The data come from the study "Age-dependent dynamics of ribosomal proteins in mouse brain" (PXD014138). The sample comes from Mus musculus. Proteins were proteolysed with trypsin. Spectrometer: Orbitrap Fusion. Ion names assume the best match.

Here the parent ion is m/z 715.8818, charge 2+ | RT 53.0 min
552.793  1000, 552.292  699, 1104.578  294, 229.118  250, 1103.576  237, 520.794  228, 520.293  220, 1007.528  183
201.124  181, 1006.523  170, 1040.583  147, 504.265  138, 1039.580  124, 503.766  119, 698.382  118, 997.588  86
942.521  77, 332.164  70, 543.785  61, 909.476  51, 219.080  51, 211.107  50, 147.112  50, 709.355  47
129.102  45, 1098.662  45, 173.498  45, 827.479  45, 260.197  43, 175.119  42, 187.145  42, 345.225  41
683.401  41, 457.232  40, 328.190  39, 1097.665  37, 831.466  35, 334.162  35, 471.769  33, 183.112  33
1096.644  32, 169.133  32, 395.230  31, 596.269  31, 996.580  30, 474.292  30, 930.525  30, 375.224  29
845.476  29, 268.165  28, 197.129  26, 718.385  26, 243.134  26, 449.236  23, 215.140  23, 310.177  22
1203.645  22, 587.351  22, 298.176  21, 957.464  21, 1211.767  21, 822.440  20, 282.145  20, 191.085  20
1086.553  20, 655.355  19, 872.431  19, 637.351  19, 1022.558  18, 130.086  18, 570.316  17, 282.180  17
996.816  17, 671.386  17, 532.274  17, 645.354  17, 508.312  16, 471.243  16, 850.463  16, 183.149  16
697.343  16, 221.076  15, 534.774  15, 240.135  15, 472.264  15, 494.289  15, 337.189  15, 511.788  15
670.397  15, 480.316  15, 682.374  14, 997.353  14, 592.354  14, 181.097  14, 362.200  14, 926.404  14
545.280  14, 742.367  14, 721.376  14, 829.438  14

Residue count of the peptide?
The peptide is 13 residues long.

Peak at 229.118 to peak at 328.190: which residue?
The distance between the peaks is 99.072, which fits the residue mass of valine (V), 99.068.

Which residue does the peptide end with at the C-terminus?
Lysine, symbol K.

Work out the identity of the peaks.
147.11 is y1, 362.20 is y3, 449.24 is y4, 596.27 is y5, 709.36 is y6, 822.44 is y7, 909.48 is y8, 1006.52 is y9, 503.77 is y9²⁺, 1103.58 is y10, 552.29 is y10²⁺, 229.12 is b2, 328.19 is b3, 129.10 is y1-H2O, 130.09 is y1-NH3, 532.27 is y5-CH4SO, 645.35 is y6-CH4SO, 845.48 is y8-CH4SO, 942.52 is y9-CH4SO, 471.77 is y9-CH4SO²⁺, 1039.58 is y10-CH4SO, 1086.55 is y10-NH3, 520.29 is y10-CH4SO²⁺, 211.11 is b2-H2O, 310.18 is b3-H2O, 201.12 is a2, 282.15 is int(PPS), 298.18 is int(PSI), 395.23 is int(PPSI), 508.31 is int(PPSII), 504.27 is y9²⁺ M+1, 520.79 is y10-CH4SO²⁺ M+1, 1007.53 is y9 M+1, 1040.58 is y10-CH4SO M+1, 1104.58 is y10 M+1

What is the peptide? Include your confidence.
EVVPPSIIM[Oxidation]SSQK
Reliability: confident

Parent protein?
NADH dehydrogenase [ubiquinone] 1 alpha subcomplex subunit 7 (Ndufa7, Q9Z1P6), residues 62 to 74.

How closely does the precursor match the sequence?
The calculated value is m/z 715.8816, and the resulting error is +0.3 ppm.

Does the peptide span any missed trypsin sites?
None present.